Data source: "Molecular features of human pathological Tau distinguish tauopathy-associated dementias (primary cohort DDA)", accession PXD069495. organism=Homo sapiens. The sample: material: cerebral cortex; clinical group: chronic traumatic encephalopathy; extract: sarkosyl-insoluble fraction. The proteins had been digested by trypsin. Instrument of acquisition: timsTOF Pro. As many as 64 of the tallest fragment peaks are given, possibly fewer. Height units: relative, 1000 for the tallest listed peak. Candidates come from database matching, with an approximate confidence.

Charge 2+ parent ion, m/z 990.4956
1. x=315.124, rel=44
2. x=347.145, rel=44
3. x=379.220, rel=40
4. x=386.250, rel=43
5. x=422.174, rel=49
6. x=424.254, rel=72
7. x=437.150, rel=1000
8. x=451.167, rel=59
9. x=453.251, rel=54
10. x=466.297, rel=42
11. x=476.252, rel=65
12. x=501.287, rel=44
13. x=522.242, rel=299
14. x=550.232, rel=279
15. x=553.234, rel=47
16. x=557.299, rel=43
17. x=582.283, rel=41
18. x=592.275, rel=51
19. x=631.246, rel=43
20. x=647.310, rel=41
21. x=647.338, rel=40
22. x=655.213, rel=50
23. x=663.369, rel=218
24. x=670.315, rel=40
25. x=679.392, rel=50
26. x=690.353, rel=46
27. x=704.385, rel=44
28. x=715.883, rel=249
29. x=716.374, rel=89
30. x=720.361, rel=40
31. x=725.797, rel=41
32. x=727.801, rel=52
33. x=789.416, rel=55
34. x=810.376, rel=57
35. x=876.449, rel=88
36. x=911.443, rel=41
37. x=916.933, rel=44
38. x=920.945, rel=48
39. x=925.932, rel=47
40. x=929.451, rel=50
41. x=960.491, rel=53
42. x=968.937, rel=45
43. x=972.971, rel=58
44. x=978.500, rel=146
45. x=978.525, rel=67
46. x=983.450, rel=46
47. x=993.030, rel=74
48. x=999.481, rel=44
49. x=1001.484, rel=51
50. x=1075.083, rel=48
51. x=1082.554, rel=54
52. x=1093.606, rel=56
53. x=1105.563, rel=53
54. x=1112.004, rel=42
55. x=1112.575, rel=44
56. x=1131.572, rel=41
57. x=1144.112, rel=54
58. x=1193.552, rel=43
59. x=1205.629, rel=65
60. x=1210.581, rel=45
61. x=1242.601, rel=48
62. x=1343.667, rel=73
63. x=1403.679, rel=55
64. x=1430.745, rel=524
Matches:
1. C(+71.04)FDIPQNISEVSTSLQK	fairly confident
Calculated monoisotopic mass: 1978.9670 Da; Bonds covered: 5 of 16; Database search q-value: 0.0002; Measured neutral mass: 1978.977 Da
Identified fragments: b3 = 437.150, y13 = 1430.745, b4 = 550.232, y13^2+ = 715.883, y6 = 663.369, y9 = 978.500, y11 = 1205.629, y9-H2O = 960.491